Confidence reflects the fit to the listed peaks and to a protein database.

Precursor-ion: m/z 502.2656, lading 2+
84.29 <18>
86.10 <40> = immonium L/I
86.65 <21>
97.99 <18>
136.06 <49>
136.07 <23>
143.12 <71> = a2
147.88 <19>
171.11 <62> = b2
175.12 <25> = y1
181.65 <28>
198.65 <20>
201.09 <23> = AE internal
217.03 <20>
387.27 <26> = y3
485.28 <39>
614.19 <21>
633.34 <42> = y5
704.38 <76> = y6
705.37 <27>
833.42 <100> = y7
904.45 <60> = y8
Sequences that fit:
* VAEAMDVLR (confidence 99%)
Modifications: none
Calculated monoisotopic mass: 1002.5168 Da
Mass error: -0.2 ppm
Explained intensity: 63%
Cleavages seen: 6 of 8
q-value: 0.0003
Residues the ladder does not order: M5-D6, V7-L8

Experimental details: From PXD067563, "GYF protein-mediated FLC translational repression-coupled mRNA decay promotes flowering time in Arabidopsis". In terms of species, the sample is from Arabidopsis thaliana. The sample: material: seedlings; time: 1 week old; genotype: gyf-1 complemented with pGYF1-GYF1-GFP; treatment: GFP-Trap pull-down; extract: GFP-Trap immunoprecipitate, on-bead digest. Protein cleavage by trypsin. Instrument: Orbitrap Eclipse (fragmentation by HCD).